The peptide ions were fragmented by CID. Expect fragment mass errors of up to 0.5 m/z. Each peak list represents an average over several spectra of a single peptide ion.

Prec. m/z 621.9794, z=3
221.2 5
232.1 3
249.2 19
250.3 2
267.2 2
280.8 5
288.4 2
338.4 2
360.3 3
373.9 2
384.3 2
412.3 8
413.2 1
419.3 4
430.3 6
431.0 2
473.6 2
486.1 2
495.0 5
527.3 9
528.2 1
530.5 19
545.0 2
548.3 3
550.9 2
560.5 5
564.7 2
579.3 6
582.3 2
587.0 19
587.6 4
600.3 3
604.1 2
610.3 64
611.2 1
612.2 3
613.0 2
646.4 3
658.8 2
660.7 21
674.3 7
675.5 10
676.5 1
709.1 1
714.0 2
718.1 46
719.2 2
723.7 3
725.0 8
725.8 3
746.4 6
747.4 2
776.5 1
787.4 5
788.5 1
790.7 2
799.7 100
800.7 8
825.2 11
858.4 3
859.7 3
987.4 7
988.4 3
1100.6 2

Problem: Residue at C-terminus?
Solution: It is arginine (R).

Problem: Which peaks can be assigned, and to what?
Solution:
232.1,y2+
249.2,b2-H2O+
267.2,b2+
280.8,y5++
360.3,y3+
412.3,b3-H2O+
413.2,b3-H2O+ 13C
527.3,b4-H2O+
528.2,b4-H2O+ 13C
530.5,y10++
560.5,y5+
587.0,y11++
660.7,y12++
674.3,b5-H2O+
675.5,y6+
676.5,y6+ 13C
718.1,y13++
746.4,y7+
747.4,y7+ 13C
787.4,b6-H2O+
788.5,b6-H2O+ 13C
799.7,y14++
858.4,b7-H2O+

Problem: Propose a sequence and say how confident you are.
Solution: EHYDFLAELADSLKGR
Match confidence: 0.99
Next best: none

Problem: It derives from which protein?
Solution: Metalloreductase STEAP4 (Steap4, Q4V8K1), residues 84 to 99.

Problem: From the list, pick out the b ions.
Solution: b2.

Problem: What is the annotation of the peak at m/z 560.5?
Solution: The peak at m/z 560.5 is assigned to y5+, which represents the last 5 residues (SLKGR), charge 1+.

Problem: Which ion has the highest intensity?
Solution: The peak at m/z 799.7 is assigned to y14++, which represents the last 14 residues (YDFLAELADSLKGR), charge 2+.